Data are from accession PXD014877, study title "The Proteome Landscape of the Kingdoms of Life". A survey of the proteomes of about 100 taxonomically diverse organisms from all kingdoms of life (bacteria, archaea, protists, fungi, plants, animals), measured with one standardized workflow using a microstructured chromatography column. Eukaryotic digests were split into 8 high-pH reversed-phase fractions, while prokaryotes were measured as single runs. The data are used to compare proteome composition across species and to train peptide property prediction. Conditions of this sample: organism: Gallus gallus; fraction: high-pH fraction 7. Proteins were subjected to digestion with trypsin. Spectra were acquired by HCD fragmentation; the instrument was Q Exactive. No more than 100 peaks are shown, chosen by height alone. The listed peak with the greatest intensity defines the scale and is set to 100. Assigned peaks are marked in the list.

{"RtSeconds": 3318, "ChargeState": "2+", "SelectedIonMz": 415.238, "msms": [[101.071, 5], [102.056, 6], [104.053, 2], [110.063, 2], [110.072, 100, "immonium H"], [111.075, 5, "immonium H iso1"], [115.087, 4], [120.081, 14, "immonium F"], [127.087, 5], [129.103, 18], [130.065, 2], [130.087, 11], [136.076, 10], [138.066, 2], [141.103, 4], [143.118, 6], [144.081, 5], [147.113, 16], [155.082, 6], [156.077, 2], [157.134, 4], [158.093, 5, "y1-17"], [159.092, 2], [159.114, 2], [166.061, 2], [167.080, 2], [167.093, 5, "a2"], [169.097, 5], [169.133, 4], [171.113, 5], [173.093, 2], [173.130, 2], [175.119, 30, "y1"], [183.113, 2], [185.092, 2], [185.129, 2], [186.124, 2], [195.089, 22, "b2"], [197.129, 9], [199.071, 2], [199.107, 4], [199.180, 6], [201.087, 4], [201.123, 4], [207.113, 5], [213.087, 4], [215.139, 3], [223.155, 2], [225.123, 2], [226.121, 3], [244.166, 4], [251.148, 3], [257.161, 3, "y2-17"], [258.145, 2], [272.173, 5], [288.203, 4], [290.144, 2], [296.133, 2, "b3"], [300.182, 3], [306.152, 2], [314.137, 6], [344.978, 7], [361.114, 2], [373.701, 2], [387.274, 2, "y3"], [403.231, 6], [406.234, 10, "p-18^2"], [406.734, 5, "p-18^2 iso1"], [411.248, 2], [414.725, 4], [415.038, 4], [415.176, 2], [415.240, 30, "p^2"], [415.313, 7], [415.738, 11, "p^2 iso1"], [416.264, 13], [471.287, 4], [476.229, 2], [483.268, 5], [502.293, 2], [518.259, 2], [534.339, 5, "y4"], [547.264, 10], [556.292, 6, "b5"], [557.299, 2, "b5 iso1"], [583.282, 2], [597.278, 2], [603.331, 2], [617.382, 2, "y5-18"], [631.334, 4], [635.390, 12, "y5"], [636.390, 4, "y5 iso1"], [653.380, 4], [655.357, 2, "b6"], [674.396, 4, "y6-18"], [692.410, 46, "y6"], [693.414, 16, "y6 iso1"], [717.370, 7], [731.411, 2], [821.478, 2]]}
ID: HGTFLVR
How sure: 99%
Modified residues: none; Bond coverage: 6 of 6; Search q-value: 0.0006; Neutral mass: 828.461 Da; Stretches of unproven order: none